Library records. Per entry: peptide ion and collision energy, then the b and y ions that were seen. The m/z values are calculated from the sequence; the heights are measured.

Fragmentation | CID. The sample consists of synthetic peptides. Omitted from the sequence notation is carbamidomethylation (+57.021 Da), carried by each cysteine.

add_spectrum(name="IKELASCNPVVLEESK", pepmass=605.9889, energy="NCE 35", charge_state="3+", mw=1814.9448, peakList=[(186.118, 1, "b_3^2"), (234.145, 6, "y_2"), (242.186, 4, "b_2"), (321.695, 1, "b_6^2"), (352.695, 4, "y_6^2"), (363.187, 4, "y_3"), (371.229, 2, "b_3"), (401.710, 1, "b_7^2"), (402.229, 1, "y_7^2"), (450.755, 38, "y_8^2"), (458.731, 9, "b_8^2"), (484.313, 5, "b_4"), (492.230, 16, "y_4"), (507.777, 8, "y_9^2"), (555.350, 12, "b_5"), (556.792, 56, "b_10^2"), (587.792, 5, "y_10^2"), (605.314, 1, "y_5"), (631.308, 13, "y_11^2"), (642.382, 3, "b_6"), (662.868, 4, "b_12^2"), (666.827, 11, "y_12^2"), (704.383, 100, "y_6"), (723.369, 1, "y_13^2"), (727.390, 2, "b_13^2"), (787.890, 7, "y_14^2"), (791.911, 7, "b_14^2"), (802.413, 4, "b_7"), (803.451, 9, "y_7"), (851.938, 1, "y_15^2"), (900.504, 22, "y_8"), (916.456, 14, "b_8"), (1013.508, 1, "b_9"), (1014.547, 4, "y_9"), (1112.577, 2, "b_10"), (1174.577, 1, "y_10"), (1211.645, 1, "b_11"), (1261.609, 1, "y_11"), (1324.729, 1, "b_12"), (1453.772, 1, "b_13")])

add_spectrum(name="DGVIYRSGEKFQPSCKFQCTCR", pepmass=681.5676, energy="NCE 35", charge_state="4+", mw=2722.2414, peakList=[(272.124, 14, "b_3"), (335.150, 2, "y_2"), (362.647, 2, "y_5^2"), (369.193, 1, "b_10^3"), (385.208, 3, "b_4"), (387.165, 1, "y_8^3"), (396.206, 1, "b_7^2"), (416.176, 2, "y_9^3"), (418.216, 2, "b_11^3"), (436.181, 11, "y_6^2"), (436.197, 11, "y_3"), (448.527, 3, "y_10^3"), (460.902, 1, "b_12^3"), (489.238, 1, "b_9^2"), (491.213, 2, "y_11^3"), (493.253, 1, "b_13^3"), (500.229, 4, "y_7^2"), (522.263, 1, "b_14^3"), (540.236, 2, "y_12^3"), (548.271, 3, "b_5"), (553.285, 2, "b_10^2"), (575.607, 2, "b_15^3"), (580.244, 9, "y_8^2"), (582.934, 11, "y_13^3"), (596.228, 27, "y_4"), (618.305, 14, "b_16^3"), (623.760, 19, "y_9^2"), (625.948, 4, "y_14^3"), (626.820, 15, "b_11^2"), (667.328, 4, "b_17^3"), (672.286, 100, "y_10^2"), (673.966, 11, "y_16^3"), (690.849, 8, "b_12^2"), (704.373, 7, "b_6"), (724.286, 27, "y_5"), (726.000, 15, "y_17^3"), (736.316, 5, "y_11^2"), (739.375, 3, "b_13^2"), (763.358, 2, "b_19^3"), (780.354, 55, "y_18^3"), (782.891, 4, "b_14^2"), (791.405, 12, "b_7"), (809.850, 38, "y_12^2"), (818.049, 99, "y_19^3"), (848.426, 4, "b_8"), (850.384, 2, "b_21^3"), (851.072, 14, "y_20^3"), (862.907, 7, "b_15^2"), (871.355, 32, "y_6"), (926.954, 19, "b_16^2"), (938.419, 1, "y_14^2"), (966.929, 1, "y_15^2"), (977.469, 16, "b_9"), (999.450, 5, "y_7"), (1000.488, 4, "b_17^2"), (1010.445, 2, "y_16^2"), (1064.518, 1, "b_18^2"), (1088.496, 1, "y_17^2"), (1105.564, 13, "b_10"), (1144.533, 1, "b_19^2"), (1159.481, 2, "y_8"), (1226.570, 1, "y_19^2"), (1246.513, 1, "y_9"), (1252.632, 2, "b_11"), (1304.615, 1, "y_21^2"), (1343.565, 4, "y_10"), (1380.691, 1, "b_12"), (1471.624, 1, "y_11"), (1564.775, 1, "b_14")])

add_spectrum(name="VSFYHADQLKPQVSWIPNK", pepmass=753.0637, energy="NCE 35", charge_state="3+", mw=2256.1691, peakList=[(236.150, 1, "y_4^2"), (261.156, 7, "y_2"), (329.190, 3, "y_5^2"), (334.176, 3, "b_3"), (353.171, 3, "b_6^2"), (358.208, 67, "y_3"), (422.240, 2, "y_7^2"), (471.293, 11, "y_4"), (474.714, 2, "b_8^2"), (486.269, 2, "y_8^2"), (497.239, 3, "b_4"), (531.256, 8, "b_9^2"), (534.795, 71, "y_9^2"), (595.304, 7, "b_10^2"), (598.843, 16, "y_10^2"), (634.298, 24, "b_5"), (643.830, 5, "b_11^2"), (655.385, 6, "y_11^2"), (657.372, 10, "y_5"), (705.336, 19, "b_6"), (707.859, 12, "b_12^2"), (719.414, 20, "y_12^2"), (744.404, 100, "y_6"), (757.394, 3, "b_13^2"), (776.928, 29, "y_13^2"), (800.910, 4, "b_14^2"), (812.446, 55, "y_14^2"), (820.362, 26, "b_7"), (843.472, 28, "y_7"), (880.976, 82, "y_15^2"), (893.949, 10, "b_15^2"), (948.421, 19, "b_8"), (950.491, 58, "b_16^2"), (962.507, 29, "y_16^2"), (971.531, 7, "y_8"), (999.018, 4, "b_17^2"), (1036.042, 15, "y_17^2"), (1056.039, 3, "b_18^2"), (1061.505, 92, "b_9"), (1068.584, 89, "y_9"), (1079.558, 10, "y_18^2"), (1189.600, 34, "b_10"), (1196.679, 5, "y_10"), (1286.653, 1, "b_11"), (1309.763, 1, "y_11"), (1414.711, 2, "b_12"), (1437.821, 1, "y_12"), (1513.780, 1, "b_13"), (1786.891, 1, "b_15")])

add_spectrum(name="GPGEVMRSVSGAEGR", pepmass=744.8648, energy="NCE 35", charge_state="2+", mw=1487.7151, peakList=[(212.103, 1, "b_3"), (232.140, 17, "y_2"), (338.175, 1, "y_7^2"), (341.146, 3, "b_4"), (361.183, 2, "y_3"), (364.181, 2, "b_7^2"), (432.220, 2, "y_4"), (440.214, 3, "b_5"), (457.232, 2, "b_9^2"), (459.741, 4, "y_9^2"), (489.242, 6, "y_5"), (500.748, 3, "b_10^2"), (525.261, 5, "y_10^2"), (529.258, 2, "b_11^2"), (571.254, 4, "b_6"), (574.796, 27, "y_11^2"), (576.274, 12, "y_6"), (629.298, 4, "b_13^2"), (639.317, 8, "y_12^2"), (667.828, 8, "y_13^2"), (675.342, 11, "y_7"), (716.354, 32, "y_14^2"), (727.356, 100, "b_7"), (762.374, 21, "y_8"), (814.388, 3, "b_8"), (913.456, 8, "b_9"), (918.475, 2, "y_9"), (1000.488, 7, "b_10"), (1049.516, 1, "y_10"), (1057.510, 4, "b_11"), (1128.547, 9, "b_12"), (1148.584, 2, "y_11"), (1257.589, 44, "b_13"), (1277.627, 1, "y_12"), (1314.611, 10, "b_14"), (1334.648, 1, "y_13")])

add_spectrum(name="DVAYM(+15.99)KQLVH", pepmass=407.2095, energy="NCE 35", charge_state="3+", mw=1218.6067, peakList=[(128.076, 1, "y_2^2"), (156.077, 13, "y_1"), (215.103, 100, "b_2"), (248.648, 1, "y_4^2"), (255.145, 5, "y_2"), (286.140, 11, "b_3"), (312.695, 4, "y_5^2"), (362.670, 5, "b_6^2"), (368.229, 10, "y_3"), (386.213, 18, "y_6^2"), (426.700, 3, "b_7^2"), (449.203, 3, "b_4"), (483.242, 4, "b_8^2"), (496.288, 14, "y_4"), (532.776, 4, "b_9^2"), (552.797, 5, "y_9^2"), (596.238, 1, "b_5"), (624.383, 1, "y_5"), (724.333, 1, "b_6"), (771.418, 1, "y_6"), (852.392, 1, "b_7"), (934.482, 1, "y_7"), (965.476, 1, "b_8")])

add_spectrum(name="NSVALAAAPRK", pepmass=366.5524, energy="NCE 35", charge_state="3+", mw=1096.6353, peakList=[(147.113, 1, "y_1"), (152.111, 1, "y_2^2"), (200.637, 1, "y_3^2"), (202.082, 17, "b_2"), (236.156, 1, "y_4^2"), (271.674, 4, "y_5^2"), (301.151, 15, "b_3"), (303.214, 1, "y_2"), (307.193, 7, "y_6^2"), (363.735, 1, "y_7^2"), (372.188, 1, "b_4"), (399.253, 100, "y_8^2"), (400.267, 9, "y_3"), (448.787, 81, "y_9^2"), (471.304, 3, "y_4"), (476.272, 5, "b_10^2"), (485.272, 2, "b_5"), (492.303, 45, "y_10^2"), (542.341, 2, "y_5"), (556.309, 1, "b_6"), (613.378, 1, "y_6"), (627.346, 1, "b_7"), (698.383, 1, "b_8"), (726.462, 1, "y_7")])

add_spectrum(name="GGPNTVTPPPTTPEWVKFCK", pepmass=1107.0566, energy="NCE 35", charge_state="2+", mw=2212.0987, peakList=[(326.146, 1, "b_4"), (427.194, 3, "b_5"), (454.212, 3, "y_3"), (526.262, 3, "b_6"), (582.307, 6, "y_4"), (627.310, 9, "b_7"), (648.326, 1, "y_10^2"), (681.375, 3, "y_5"), (696.853, 1, "y_11^2"), (724.362, 1, "b_8"), (745.379, 7, "y_12^2"), (793.905, 12, "y_13^2"), (821.415, 1, "b_9"), (867.455, 3, "y_6"), (880.454, 1, "b_17^2"), (893.963, 1, "y_15^2"), (918.468, 1, "b_10"), (953.989, 1, "b_18^2"), (996.497, 1, "y_7"), (1001.509, 2, "y_17^2"), (1019.516, 3, "b_11"), (1050.035, 5, "y_18^2"), (1078.546, 1, "y_19^2"), (1093.550, 10, "y_8"), (1120.563, 1, "b_12"), (1194.598, 4, "y_9"), (1217.616, 1, "b_13"), (1295.645, 1, "y_10"), (1346.659, 1, "b_14"), (1392.698, 5, "y_11"), (1489.751, 13, "y_12"), (1532.738, 2, "b_15"), (1586.804, 100, "y_13"), (1631.806, 4, "b_16"), (1687.851, 23, "y_14"), (1759.901, 2, "b_17"), (1786.920, 2, "y_15"), (1887.967, 1, "y_16"), (1906.970, 1, "b_18")])

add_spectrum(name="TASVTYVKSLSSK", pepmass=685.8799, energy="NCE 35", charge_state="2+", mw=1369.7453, peakList=[(234.145, 17, "y_2"), (260.124, 24, "b_3"), (321.177, 17, "y_3"), (325.198, 10, "y_6^2"), (359.193, 14, "b_4"), (434.261, 11, "y_4"), (456.263, 13, "y_8^2"), (460.240, 14, "b_5"), (469.253, 8, "b_9^2"), (506.787, 34, "y_9^2"), (521.293, 57, "y_5"), (556.322, 72, "y_10^2"), (569.311, 34, "b_11^2"), (599.838, 94, "y_11^2"), (612.827, 38, "b_12^2"), (635.356, 23, "y_12^2"), (649.388, 92, "y_6"), (722.372, 17, "b_7"), (748.456, 75, "y_7"), (850.467, 9, "b_8"), (911.520, 100, "y_8"), (937.499, 6, "b_9"), (1012.567, 98, "y_9"), (1050.583, 15, "b_10"), (1111.636, 23, "y_10"), (1137.615, 30, "b_11"), (1198.668, 36, "y_11"), (1224.647, 16, "b_12")])

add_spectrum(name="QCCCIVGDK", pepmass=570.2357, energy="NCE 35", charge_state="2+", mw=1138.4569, peakList=[(209.618, 1, "y_4^2"), (262.140, 6, "y_2"), (266.160, 1, "y_5^2"), (289.096, 5, "b_2"), (319.161, 100, "y_3"), (346.176, 1, "y_6^2"), (418.230, 54, "y_4"), (426.191, 13, "y_7^2"), (449.127, 4, "b_3"), (506.206, 7, "y_8^2"), (531.314, 15, "y_5"), (609.158, 1, "b_4"), (691.344, 25, "y_6"), (722.242, 2, "b_5"), (821.310, 6, "b_6"), (851.375, 29, "y_7"), (878.332, 1, "b_7"), (993.359, 3, "b_8"), (1011.406, 3, "y_8")])

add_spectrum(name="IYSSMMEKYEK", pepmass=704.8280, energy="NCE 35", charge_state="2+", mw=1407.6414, peakList=[(276.155, 1, "y_2"), (277.155, 11, "b_2"), (364.187, 4, "b_3"), (414.202, 1, "y_6^2"), (439.219, 12, "y_3"), (451.219, 1, "b_4"), (479.722, 3, "y_7^2"), (485.722, 1, "b_8^2"), (523.238, 6, "y_8^2"), (566.754, 100, "y_9^2"), (567.254, 100, "b_9^2"), (567.314, 100, "y_4"), (582.259, 3, "b_5"), (631.775, 3, "b_10^2"), (648.286, 58, "y_10^2"), (696.356, 39, "y_5"), (713.300, 1, "b_6"), (827.397, 26, "y_6"), (842.342, 5, "b_7"), (958.437, 15, "y_7"), (970.437, 4, "b_8"), (1045.469, 23, "y_8"), (1132.501, 83, "y_9"), (1133.501, 50, "b_9"), (1262.543, 16, "b_10"), (1295.565, 4, "y_10")])

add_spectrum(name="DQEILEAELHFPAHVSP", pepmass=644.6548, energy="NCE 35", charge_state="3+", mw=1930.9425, peakList=[(203.103, 1, "y_2"), (220.119, 1, "y_4^2"), (244.093, 13, "b_2"), (255.637, 1, "y_5^2"), (302.171, 1, "y_3"), (304.164, 1, "y_6^2"), (373.135, 11, "b_3"), (377.698, 1, "y_7^2"), (439.230, 1, "y_4"), (446.227, 1, "y_8^2"), (486.219, 10, "b_4"), (502.769, 2, "y_9^2"), (510.267, 1, "y_5"), (567.291, 4, "y_10^2"), (589.788, 1, "b_10^2"), (599.304, 4, "b_5"), (602.809, 6, "y_11^2"), (607.320, 4, "y_6"), (663.322, 1, "b_11^2"), (667.330, 19, "y_12^2"), (723.872, 69, "y_13^2"), (728.346, 1, "b_6"), (747.367, 1, "b_13^2"), (754.388, 2, "y_7"), (780.414, 44, "y_14^2"), (799.383, 2, "b_7"), (815.897, 2, "b_14^2"), (844.936, 100, "y_15^2"), (865.431, 9, "b_15^2"), (891.447, 1, "y_8"), (908.947, 16, "b_16^2"), (908.965, 16, "y_16^2"), (928.426, 1, "b_8"), (1004.531, 1, "y_9"), (1133.574, 1, "y_10"), (1178.569, 1, "b_10"), (1204.611, 1, "y_11"), (1333.654, 1, "y_12")])